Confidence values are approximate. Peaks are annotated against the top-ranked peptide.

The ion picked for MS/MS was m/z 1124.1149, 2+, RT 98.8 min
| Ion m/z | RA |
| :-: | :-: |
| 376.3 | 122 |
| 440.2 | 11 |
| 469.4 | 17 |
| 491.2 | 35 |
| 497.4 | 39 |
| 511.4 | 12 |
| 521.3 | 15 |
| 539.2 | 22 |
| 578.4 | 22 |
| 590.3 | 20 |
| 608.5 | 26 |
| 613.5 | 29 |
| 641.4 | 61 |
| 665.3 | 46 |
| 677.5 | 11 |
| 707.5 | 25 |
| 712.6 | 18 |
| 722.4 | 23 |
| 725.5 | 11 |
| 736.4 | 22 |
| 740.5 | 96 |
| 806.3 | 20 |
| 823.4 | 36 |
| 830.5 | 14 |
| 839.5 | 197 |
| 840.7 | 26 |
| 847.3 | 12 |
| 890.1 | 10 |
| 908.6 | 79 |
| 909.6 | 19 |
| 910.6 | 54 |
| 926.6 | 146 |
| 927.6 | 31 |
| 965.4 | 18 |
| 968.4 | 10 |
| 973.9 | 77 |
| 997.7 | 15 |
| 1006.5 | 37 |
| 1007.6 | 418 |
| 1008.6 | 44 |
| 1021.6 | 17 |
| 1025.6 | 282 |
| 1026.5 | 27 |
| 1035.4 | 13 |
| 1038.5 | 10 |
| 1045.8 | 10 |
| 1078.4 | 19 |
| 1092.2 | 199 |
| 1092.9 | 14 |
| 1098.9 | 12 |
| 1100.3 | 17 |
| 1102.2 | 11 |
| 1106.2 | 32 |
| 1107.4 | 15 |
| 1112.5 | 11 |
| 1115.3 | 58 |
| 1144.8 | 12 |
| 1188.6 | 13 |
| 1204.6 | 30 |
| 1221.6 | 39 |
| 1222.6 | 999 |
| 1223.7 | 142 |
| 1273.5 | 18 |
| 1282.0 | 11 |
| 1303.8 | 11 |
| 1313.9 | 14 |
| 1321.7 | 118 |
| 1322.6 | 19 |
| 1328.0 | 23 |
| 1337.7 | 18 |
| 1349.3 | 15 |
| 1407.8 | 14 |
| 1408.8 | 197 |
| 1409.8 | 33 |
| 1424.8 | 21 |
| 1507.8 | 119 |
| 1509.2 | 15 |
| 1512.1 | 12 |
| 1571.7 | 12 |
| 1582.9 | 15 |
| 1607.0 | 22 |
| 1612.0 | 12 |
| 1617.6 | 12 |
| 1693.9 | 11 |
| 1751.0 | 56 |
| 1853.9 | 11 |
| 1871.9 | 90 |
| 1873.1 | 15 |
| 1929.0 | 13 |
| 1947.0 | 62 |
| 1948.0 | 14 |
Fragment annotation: y10 (1222.6), b9-18 (1007.6), b9 (1025.6), b7 (839.5), y12 (1408.8), b8 (926.6), y10 isotope (1223.7), y1 (376.3), y13 (1507.8), y11 (1321.7), b6 (740.5), b18 (1871.9), b8-18 (908.6), y18 (1947.0), b5 (641.4), prec-18^2 (1115.3), y16 (1751.0), y7 (910.6), y4 (665.3), b9-18 isotope (1008.6), b3 (497.4), y6 (823.4), y2 (491.2), y12 isotope (1409.8), b8 isotope (927.6), y10-18 (1204.6), a5 (613.5), b9 isotope (1026.5), b7 isotope (840.7), b6-18 (722.4), y3 (578.4), y14 (1607.0), y5 (736.4), b13 (1424.8), y6-17 (806.3), b8-18 isotope (909.6), y11 isotope (1322.6), b12 (1337.7), b15 (1582.9), b18 isotope (1873.1), y18 isotope (1948.0), y8 (1038.5)
ID: [+229.1629]-APVGSVVSVPSQSSASSDK[+229.1629]
Match confidence: confident
Precursor error: -0.3 ppm | Matched intensity: 79% | Bonds covered: 15 of 18 | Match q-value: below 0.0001 | Taxon: Homo sapiens | Precursor neutral mass: 2246.215 Da

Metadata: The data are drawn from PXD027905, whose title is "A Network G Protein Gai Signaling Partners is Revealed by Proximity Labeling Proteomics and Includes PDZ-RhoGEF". Sample: Homo sapiens. enzyme=trypsin. Mass spectrometer Orbitrap Fusion, fragmentation CID. Fragment masses are of low resolution, good to about 0.5 m/z.